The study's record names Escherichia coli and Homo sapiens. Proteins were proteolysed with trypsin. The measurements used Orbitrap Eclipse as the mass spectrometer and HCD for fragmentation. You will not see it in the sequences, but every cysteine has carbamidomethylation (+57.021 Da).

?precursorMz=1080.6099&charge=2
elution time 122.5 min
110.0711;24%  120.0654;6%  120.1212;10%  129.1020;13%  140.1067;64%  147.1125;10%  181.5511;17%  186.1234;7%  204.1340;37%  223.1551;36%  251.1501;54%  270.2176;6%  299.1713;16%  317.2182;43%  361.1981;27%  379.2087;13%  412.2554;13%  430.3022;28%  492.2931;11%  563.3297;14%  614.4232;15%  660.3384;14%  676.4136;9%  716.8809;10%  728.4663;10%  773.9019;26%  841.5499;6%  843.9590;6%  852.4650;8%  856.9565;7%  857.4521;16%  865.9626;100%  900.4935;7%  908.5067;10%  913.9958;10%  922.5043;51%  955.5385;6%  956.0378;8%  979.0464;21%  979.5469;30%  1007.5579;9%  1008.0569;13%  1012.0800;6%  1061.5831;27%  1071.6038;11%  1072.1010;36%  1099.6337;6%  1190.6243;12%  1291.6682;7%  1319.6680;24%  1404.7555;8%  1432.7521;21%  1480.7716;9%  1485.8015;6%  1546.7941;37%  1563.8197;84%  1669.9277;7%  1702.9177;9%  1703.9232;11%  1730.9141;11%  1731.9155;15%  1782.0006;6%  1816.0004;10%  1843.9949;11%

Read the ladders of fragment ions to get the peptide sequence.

The precursor at m/z 1080.6099, charge 2+, has a neutral mass of 2159.205 Da.

From a start of water plus a proton (19.018), the y ions read from the C-terminal end:
y1 147.1125: +128.0947 = K
y2 204.1340: +57.0215 = G
y3 317.2182: +113.0842 = L/I
y4 430.3022: +113.0840 = L/I
y 614.4232: +184.1210 = a gap that could be A + L/I
y 728.4663: +114.0431 = N
y 841.5499: +113.0836 = L/I
y 1099.6337: +258.0838 = perhaps E + E
y 1782.0006: +682.3669 = an open gap
Remainder from the last y ion to MH+: 378.21 = an open gap

Series: b; read from: N-terminus; start: a proton (1.007):
b2 251.1501: +250.1428 = a gap that could be H + L/I
b3 379.2087: +128.0586 = Q
b4 492.2931: +113.0844 = L/I
b5 563.3297: +71.0366 = A
b6 676.4136: +113.0839 = L/I
b 1061.5831: +385.1695 = an open gap
b 1190.6243: +129.0412 = E
b 1319.6680: +129.0437 = E
b 1432.7521: +113.0841 = L/I
b 1546.7941: +114.0420 = N
b 1730.9141: +184.1200 = a gap that could be A + L/I
b 1843.9949: +113.0808 = L/I
Whole peptide (MH+, less water) minus the last b ion: 298.21 = an open gap

What the steps support is [250.1428 Da]QLAL[385.1695 Da]EELN[184.1200 Da]LLGK; they leave the rest open. L is written for L/I.

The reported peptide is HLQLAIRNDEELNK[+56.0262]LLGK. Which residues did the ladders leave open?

250.1428: HL, 250.143 by calculation
385.1695: RND, 385.171 by calculation
184.1200: K[+56.0262], 184.121 by calculation
Calculated mass 2159.206 Da; observed 2159.205 Da.

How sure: fairly confident, 90%
Peak labels: {"147.1125": "y1", "204.1340": "y2", "317.2182": "y3", "430.3022": "y4", "614.4232": "y5", "728.4663": "y6", "841.5499": "y7", "1099.6337": "y9", "1782.0006": "y15", "955.5385": "y16(2+)", "1012.0800": "y17(2+)", "251.1501": "b2", "379.2087": "b3", "492.2931": "b4", "563.3297": "b5", "676.4136": "b6", "1061.5831": "b9", "1190.6243": "b10", "1319.6680": "b11", "660.3384": "b11(2+)", "1432.7521": "b12", "716.8809": "b12(2+)", "1546.7941": "b13", "773.9019": "b13(2+)", "1730.9141": "b14", "865.9626": "b14(2+)", "1843.9949": "b15", "922.5043": "b15(2+)", "979.0464": "b16(2+)", "1007.5579": "b17(2+)", "129.1020": "y1-H2O", "186.1234": "y2-H2O", "361.1981": "b3-H2O", "856.9565": "b14-H2O(2+)", "857.4521": "b14-NH3(2+)", "913.9958": "b15-NH3(2+)", "223.1551": "a2", "1291.6682": "a11", "1404.7555": "a12", "1702.9177": "a14", "1816.0004": "a15", "1071.6038": "prec-H2O(2+)", "1072.1010": "prec-NH3(2+)", "299.1713": "internal-NK[+56.0262]", "412.2554": "internal-LNK[+56.0262]", "110.0711": "imm(H)", "956.0378": "y16(2+) iso1", "979.5469": "b16(2+) iso1", "1008.0569": "b17(2+) iso1", "1703.9232": "a14 iso1", "1731.9155": "b14 iso1"}